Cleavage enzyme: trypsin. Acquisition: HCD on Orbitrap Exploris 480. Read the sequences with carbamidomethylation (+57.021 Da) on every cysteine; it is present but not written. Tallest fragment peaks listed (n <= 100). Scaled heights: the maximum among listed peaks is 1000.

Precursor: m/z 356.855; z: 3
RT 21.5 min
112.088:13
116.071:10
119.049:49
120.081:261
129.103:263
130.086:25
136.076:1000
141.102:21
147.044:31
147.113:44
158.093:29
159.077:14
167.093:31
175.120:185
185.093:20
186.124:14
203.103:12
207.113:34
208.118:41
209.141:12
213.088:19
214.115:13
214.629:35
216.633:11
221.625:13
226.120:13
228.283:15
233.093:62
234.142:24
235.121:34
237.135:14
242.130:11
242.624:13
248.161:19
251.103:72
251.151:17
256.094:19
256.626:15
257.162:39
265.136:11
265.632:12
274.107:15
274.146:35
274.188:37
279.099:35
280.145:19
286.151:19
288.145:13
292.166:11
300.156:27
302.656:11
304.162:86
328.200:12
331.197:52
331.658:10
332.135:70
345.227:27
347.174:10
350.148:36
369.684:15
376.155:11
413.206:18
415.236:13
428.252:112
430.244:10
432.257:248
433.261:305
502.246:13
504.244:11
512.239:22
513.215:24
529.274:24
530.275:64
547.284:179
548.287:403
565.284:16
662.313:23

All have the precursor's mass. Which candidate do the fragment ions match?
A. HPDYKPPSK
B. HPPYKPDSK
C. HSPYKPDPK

Answer: A
The counts of b and y ions that match are 9 for A, 3 for B and 2 for C.

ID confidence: 0.99
Fragment assignments:
129.103 → y1-18
130.086 → y1-17
136.076 → immonium Y
147.113 → y1
214.629 → y4^2
234.142 → y2
235.121 → b2
331.197 → y3
332.135 → b3-18
350.148 → b3
369.684 → b6^2
376.155 → internal PDY
428.252 → y4
504.244 → internal PDYK
513.215 → b4